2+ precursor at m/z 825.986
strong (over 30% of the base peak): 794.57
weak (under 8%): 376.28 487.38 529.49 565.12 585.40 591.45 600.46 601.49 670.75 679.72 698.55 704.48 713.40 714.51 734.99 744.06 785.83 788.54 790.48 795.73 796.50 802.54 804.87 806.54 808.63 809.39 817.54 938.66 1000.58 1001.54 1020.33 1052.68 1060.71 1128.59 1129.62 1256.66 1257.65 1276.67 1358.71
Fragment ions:
y1: 376.28
y3: 591.45
b3: 600.46
y4: 704.48
b4: 713.40
b4 iso1: 714.51
b9-H2O: 1257.65
Candidate peptides:
  [TMT6plex]-AWLLSM[Oxidation]IQSK[TMT6plex] (0.90)
Modifications: a TMT 6/10/11-plex tag on the N-terminus, oxidation on M6 and a TMT 6/10/11-plex tag on K10 | Theoretical neutral mass: 1649.9580 Da | Explained intensity: 10% | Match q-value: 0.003 | Protein's organism: Homo sapiens

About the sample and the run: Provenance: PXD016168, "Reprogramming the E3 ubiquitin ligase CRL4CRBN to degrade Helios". Sample origin: Homo sapiens. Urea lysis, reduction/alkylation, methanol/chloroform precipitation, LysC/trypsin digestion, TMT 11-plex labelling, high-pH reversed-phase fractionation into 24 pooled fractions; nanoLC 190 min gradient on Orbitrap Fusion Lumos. Sample details: run type: fraction series; strain: Jurkat; material: cells; health: T-cell acute lymphoblastic leukemia cell line; time: 4 hours; tmt channels: vehicle (DMSO) x3, ALV1 1 µM, ALV2 1 µM; fraction: 22. The digest was prepared with trypsin. The spectra come from Orbitrap Fusion Lumos, and fragmentation was by CID. Fragment m/z values are accurate only to about 0.5.